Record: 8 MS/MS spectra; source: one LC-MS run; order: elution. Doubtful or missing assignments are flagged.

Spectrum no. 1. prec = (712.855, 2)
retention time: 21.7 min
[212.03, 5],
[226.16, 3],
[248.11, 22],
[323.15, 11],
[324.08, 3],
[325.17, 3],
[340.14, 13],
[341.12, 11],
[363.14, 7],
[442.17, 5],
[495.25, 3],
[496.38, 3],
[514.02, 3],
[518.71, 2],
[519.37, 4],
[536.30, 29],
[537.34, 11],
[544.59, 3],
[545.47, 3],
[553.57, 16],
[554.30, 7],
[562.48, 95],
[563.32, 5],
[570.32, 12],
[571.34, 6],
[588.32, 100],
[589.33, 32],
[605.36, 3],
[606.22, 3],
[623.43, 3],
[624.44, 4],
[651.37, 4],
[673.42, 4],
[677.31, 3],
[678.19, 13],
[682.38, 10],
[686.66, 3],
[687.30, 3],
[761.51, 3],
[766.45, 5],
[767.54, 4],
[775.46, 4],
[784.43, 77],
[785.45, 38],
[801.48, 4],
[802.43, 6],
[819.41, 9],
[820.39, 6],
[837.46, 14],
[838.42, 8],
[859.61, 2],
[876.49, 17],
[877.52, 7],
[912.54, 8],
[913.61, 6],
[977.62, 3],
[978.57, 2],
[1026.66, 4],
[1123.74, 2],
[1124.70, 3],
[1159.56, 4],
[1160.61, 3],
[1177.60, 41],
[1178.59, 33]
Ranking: {"(fo)-TGDPNKPVPQDTK": "more likely than not", "T(fo)GDPNKPVPQDTK": "less likely"}
The doubt is over which residue is modified.
Observed mass: 1423.695 Da
Fragment matches (first sequence): 248.11 is y2; 363.14 is y3; 495.25 is b5-18; 553.57 is y10-18(2+); 562.48 is y10(2+); 570.32 is y5-18; 588.32 is y5; 589.33 is y5 13C; 623.43 is b6-18; 687.30 is y6; 766.45 is y7-18; 784.43 is y7; 785.45 is y7 13C; 819.41 is b8-18; 837.46 is b8; 838.42 is b8 13C; 912.54 is y8; 1026.66 is y9; 1123.74 is y10; 1159.56 is b11-18; 1177.60 is b11; 1178.59 is b11 13C

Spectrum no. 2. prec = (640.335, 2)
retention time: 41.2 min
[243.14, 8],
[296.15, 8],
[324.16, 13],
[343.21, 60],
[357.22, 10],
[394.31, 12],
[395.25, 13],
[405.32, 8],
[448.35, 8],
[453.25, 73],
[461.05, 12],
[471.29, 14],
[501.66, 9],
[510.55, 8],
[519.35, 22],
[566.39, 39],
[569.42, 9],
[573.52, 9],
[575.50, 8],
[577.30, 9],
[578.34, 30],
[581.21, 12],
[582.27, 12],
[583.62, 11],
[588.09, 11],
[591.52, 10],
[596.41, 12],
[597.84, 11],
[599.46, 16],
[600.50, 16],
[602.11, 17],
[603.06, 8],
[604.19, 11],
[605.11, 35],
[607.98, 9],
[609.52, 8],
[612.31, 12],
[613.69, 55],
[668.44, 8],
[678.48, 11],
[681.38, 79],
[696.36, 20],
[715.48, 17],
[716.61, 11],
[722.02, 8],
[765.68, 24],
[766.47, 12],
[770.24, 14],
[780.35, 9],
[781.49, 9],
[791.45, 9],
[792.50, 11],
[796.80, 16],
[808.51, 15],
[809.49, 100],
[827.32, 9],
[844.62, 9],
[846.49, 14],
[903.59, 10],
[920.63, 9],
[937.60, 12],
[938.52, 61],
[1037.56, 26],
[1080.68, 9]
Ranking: unassigned
Observed mass: 1278.655 Da

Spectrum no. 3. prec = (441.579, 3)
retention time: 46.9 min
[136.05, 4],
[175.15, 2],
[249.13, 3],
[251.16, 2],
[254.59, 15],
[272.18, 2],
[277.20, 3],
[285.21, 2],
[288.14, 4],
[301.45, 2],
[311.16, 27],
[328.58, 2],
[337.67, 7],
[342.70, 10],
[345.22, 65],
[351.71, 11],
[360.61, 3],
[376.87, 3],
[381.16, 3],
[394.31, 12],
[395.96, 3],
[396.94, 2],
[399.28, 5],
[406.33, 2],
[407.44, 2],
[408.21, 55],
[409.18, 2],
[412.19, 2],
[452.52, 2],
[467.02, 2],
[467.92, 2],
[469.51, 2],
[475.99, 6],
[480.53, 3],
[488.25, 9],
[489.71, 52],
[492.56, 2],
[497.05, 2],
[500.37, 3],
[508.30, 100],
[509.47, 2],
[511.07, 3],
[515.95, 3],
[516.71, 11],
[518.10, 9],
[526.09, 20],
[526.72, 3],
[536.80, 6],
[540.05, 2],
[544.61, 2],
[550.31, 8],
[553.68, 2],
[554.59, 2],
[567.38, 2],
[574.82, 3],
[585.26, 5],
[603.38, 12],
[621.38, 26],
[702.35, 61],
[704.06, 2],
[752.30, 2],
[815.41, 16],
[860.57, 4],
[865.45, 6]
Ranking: {"LHPDGT(-h2o)VLYGLR": "about even", "LHPD(-h2o)GTVLYGLR": "less likely"}
The doubt is over which residue is modified.
Observed mass: 1321.715 Da
Fragment matches (first sequence): 136.05 is immonium Y; 175.15 is y1; 251.16 is b2; 254.59 is y4(2+); 288.14 is y2; 311.16 is y5(2+); 342.70 is b7-18(2+); 345.22 is y3; 351.71 is b7(2+); 408.21 is b8(2+); 488.25 is y9(2+); 489.71 is b9(2+); 508.30 is y4; 509.47 is y4 13C; 518.10 is b10(2+); 536.80 is y10(2+); 574.82 is b11(2+); 585.26 is b6-18; 603.38 is b6 or y5-18; 621.38 is y5; 702.35 is b7; 815.41 is b8; 860.57 is y8

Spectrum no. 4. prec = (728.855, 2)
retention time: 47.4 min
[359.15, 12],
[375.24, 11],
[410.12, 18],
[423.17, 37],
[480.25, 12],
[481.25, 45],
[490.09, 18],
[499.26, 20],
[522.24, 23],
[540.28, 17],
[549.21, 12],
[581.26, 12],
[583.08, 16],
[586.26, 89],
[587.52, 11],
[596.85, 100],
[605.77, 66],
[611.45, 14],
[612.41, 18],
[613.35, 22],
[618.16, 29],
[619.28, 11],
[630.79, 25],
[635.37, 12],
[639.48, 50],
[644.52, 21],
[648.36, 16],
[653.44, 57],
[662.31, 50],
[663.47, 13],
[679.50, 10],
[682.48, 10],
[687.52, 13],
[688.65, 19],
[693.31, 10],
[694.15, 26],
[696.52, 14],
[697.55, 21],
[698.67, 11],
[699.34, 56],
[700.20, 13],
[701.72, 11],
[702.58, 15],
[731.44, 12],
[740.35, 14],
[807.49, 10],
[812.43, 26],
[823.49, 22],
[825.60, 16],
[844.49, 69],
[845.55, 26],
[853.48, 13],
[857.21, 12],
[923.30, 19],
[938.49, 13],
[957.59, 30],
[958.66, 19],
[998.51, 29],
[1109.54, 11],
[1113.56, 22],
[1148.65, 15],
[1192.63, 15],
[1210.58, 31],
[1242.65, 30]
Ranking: {"ITEDGT(fo)LLYTM(ox)R": "highly likely"}
Taxon: Mus musculus | Observed mass: 1455.695 Da
Fragment matches: 423.17 is y3; 586.26 is y4; 699.34 is y5; 700.20 is y5 13C; 740.35 is b7-18; 812.43 is y6; 853.48 is b8-18; 998.51 is y8; 1113.56 is y9; 1242.65 is y10

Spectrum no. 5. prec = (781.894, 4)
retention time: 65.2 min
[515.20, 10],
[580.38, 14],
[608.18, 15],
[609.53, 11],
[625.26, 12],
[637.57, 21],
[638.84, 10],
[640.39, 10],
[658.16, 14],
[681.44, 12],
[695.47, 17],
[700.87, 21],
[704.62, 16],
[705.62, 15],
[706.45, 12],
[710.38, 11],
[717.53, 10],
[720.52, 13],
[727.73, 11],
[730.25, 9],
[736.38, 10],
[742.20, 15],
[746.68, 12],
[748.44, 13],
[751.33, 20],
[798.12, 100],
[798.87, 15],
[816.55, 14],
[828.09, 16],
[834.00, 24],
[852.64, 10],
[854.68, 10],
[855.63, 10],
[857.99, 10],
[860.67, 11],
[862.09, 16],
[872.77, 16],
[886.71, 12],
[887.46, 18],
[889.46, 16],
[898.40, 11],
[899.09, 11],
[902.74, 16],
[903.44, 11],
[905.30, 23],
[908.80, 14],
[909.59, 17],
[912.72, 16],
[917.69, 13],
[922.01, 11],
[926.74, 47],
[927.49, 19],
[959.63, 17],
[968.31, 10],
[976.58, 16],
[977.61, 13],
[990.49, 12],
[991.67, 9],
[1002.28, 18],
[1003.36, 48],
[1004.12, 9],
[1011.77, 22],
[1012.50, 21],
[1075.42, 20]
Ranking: unassigned
Observed mass: 3123.547 Da

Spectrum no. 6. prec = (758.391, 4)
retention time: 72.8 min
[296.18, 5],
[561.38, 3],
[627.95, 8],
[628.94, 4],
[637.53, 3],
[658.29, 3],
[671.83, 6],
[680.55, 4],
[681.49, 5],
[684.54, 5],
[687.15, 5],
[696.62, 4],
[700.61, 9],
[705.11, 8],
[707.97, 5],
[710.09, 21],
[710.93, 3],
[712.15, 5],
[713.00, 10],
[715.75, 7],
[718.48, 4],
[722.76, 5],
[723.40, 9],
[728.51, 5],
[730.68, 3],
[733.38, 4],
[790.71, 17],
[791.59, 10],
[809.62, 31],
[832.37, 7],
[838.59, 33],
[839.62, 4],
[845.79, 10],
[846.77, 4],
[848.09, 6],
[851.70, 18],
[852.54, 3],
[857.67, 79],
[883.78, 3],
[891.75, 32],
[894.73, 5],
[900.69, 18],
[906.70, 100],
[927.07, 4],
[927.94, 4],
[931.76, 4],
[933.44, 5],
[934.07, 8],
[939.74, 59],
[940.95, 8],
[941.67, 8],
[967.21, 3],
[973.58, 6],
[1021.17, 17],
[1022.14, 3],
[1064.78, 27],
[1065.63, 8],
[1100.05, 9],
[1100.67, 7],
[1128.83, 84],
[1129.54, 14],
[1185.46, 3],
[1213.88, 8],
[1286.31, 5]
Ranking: no reliable match
Observed mass: 3029.535 Da

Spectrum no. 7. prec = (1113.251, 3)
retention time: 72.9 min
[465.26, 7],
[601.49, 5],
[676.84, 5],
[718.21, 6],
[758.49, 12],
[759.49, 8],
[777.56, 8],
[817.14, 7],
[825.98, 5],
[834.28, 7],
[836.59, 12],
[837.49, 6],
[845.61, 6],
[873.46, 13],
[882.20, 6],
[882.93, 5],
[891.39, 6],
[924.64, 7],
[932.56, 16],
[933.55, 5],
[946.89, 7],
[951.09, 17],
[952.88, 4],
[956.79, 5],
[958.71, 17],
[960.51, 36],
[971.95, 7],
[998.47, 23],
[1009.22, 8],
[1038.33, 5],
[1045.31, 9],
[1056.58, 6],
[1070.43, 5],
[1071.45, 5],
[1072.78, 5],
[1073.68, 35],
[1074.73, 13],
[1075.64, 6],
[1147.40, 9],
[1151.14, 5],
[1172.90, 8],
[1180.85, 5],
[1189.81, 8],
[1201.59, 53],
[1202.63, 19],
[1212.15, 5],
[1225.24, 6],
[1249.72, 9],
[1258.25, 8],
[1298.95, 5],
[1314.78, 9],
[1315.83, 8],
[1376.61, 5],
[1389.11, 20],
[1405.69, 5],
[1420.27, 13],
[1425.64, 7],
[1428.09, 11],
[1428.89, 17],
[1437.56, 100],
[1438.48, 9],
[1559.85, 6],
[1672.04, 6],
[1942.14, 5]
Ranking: {"IITHPNFNGNTLDNDIMLIKLSS(fo)PATLNSR": "more likely than not", "IITHPNFNGNTLDNDIMLIKLS(fo)SPATLNSR": "less likely"}
The doubt is over which residue is modified.
Taxon: Sus scrofa | Observed mass: 3336.731 Da
Fragment matches (first sequence): 465.26 is b4; 601.49 is y11(2+); 758.49 is y7; 834.28 is b15(2+); 836.59 is y15(2+); 873.46 is y8; 951.09 is y17(2+); 958.71 is y26(3+); 960.51 is y9; 998.47 is y27-18(3+); 1073.68 is y10; 1074.73 is y10 13C; 1172.90 is y21(2+); 1180.85 is b21-18(2+); 1189.81 is b21(2+); 1201.59 is y11; 1202.63 is y11 13C; 1258.25 is y23(2+); 1314.78 is y12; 1315.83 is y12 13C; 1389.11 is y25(2+); 1428.09 is y13 or y26-18(2+); 1437.56 is y26(2+) or b13; 1672.04 is y15

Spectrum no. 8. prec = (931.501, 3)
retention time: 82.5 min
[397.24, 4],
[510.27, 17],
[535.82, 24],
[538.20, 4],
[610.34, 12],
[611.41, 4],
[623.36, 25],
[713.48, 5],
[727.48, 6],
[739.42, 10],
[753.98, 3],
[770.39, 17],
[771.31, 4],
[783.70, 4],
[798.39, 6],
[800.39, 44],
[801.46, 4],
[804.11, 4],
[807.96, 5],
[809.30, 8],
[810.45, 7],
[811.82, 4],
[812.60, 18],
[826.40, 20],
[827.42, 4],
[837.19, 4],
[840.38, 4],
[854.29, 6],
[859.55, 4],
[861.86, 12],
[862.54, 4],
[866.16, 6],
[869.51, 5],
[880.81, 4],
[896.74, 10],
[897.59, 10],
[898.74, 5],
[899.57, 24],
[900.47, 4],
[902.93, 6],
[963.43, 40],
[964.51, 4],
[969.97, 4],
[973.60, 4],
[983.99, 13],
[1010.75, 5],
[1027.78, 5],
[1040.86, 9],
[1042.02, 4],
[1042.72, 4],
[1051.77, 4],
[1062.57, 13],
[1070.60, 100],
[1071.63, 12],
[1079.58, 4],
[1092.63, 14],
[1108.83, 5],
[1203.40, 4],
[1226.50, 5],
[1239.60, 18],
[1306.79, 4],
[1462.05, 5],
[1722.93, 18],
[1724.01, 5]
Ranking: {"ELNNEILGPVVQFLGVPYAT(fo)PPLGAR": "about even"}
Observed mass: 2791.481 Da
Fragment matches: 535.82 is y10(2+); 610.34 is y6; 611.41 is y6 13C; 713.48 is b6; 727.48 is b13(2+); 739.42 is y7; 798.39 is a7; 807.96 is y15(2+); 809.30 is b7-17; 812.60 is b15(2+); 826.40 is b7; 827.42 is b7 13C; 861.86 is b16(2+); 963.43 is b9-17; 964.51 is b9-17 13C; 973.60 is y9; 983.99 is y19(2+); 1027.78 is b19(2+); 1040.86 is y20(2+); 1062.57 is b10-17; 1070.60 is y10; 1071.63 is y10 13C; 1079.58 is b10; 1226.50 is y12; 1306.79 is b12; 1722.93 is b16; 1724.01 is b16 13C

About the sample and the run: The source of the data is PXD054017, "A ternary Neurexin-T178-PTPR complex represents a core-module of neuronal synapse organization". The study's record names Mus musculus and Rattus norvegicus. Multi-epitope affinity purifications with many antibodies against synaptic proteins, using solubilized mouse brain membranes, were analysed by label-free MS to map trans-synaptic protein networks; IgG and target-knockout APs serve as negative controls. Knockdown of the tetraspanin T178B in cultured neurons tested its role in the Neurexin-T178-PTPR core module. Sample conditions: material: brain membrane fraction; treatment: affinity purification with anti-GBRA1; method: Orbitrap Elite, CID top10. Digestion was done with trypsin. Fragment masses are of low resolution, good to about 0.5 m/z.